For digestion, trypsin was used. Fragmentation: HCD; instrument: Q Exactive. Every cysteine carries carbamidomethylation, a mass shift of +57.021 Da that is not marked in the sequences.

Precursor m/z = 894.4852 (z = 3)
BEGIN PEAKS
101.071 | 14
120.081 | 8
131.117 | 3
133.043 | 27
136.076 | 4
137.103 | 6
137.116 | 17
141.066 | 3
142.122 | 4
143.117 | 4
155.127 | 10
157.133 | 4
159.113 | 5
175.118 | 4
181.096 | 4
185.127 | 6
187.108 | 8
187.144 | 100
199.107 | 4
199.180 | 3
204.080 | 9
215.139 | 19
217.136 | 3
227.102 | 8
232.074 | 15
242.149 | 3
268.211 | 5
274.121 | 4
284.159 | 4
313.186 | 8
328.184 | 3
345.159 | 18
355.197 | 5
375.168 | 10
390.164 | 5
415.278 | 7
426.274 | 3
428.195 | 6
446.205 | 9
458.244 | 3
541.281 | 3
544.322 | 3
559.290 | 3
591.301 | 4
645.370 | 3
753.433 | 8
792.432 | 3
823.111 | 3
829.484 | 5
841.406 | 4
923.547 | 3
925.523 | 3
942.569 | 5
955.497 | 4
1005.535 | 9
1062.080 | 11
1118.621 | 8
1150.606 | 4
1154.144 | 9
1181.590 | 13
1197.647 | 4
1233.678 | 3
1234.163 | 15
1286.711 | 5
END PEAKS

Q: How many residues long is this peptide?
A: 22 amino acid residues.

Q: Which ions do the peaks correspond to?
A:
155.127,y1 +K[Label:13C(6)15N(2)]
268.211,y2 +L
415.278,y3 +F
544.322,y4 +E
645.370,y5 +T
792.432,y6 +F
955.497,y7 +Y
1181.590,y9 +PE
591.301,y9++
925.523,y15++
1005.535,y16++ +C
1062.080,y17++ +I
1118.621,y18++ +L
1154.144,y19++ +A
1234.163,y20++ +C
823.111,y20+++
215.139,b2 +TI
375.168,b3 +C
446.205,b4 +A
559.290,b5 +L
137.116,y1-H2O
428.195,b4-H2O
541.281,b5-H2O
187.144,a2
157.133,internal-AL-CO
185.127,internal-AL
199.107,internal-PE-CO
204.080,internal-CA-CO
227.102,internal-PE
232.074,internal-CA
274.121,internal-IC
345.159,internal-ICA
390.164,internal-PEY
458.244,internal-ICAL
120.081,immonium F
133.043,immonium C(cam)
136.076,immonium Y

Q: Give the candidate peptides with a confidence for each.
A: TICALICGR[Label:13C(6)15N(4)]PIVK[Label:13C(6)15N(2)]PEYFTEFLK[Label:13C(6)15N(2)]
How sure: high, 99%